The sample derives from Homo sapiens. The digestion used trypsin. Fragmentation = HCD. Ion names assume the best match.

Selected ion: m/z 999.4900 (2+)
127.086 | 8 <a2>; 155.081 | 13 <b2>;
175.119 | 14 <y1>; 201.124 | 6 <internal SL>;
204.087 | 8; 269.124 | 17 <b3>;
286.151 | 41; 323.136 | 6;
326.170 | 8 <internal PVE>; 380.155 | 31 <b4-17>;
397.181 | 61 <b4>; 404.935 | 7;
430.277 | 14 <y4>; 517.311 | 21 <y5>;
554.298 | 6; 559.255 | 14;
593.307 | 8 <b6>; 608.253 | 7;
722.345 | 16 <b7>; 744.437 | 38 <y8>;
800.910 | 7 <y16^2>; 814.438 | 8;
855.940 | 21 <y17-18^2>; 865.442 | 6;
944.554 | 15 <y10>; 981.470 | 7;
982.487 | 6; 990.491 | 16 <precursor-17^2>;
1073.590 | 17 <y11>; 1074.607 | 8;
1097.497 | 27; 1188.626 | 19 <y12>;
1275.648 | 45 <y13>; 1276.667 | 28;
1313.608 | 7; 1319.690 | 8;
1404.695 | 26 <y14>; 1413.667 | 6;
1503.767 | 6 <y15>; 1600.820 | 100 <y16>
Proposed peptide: GPNQPVESDESLGGLSAALR as its M+1 isotope
P(correct): 90%
Modified residues: none | Formula: C83H137N25O32 | Calculated mass: 1995.9861 Da | Share of listed intensity explained: 73% | Cleavages seen: 13 of 19 | Protein: Interleukin-1 receptor-associated kinase 1 (IRAK1, P51617) | Species: Homo sapiens | Observed mass: 1996.965 Da (M+1 peak) | Order taken from the database: G1-P2, S11-L12, G13-L15, A17-L19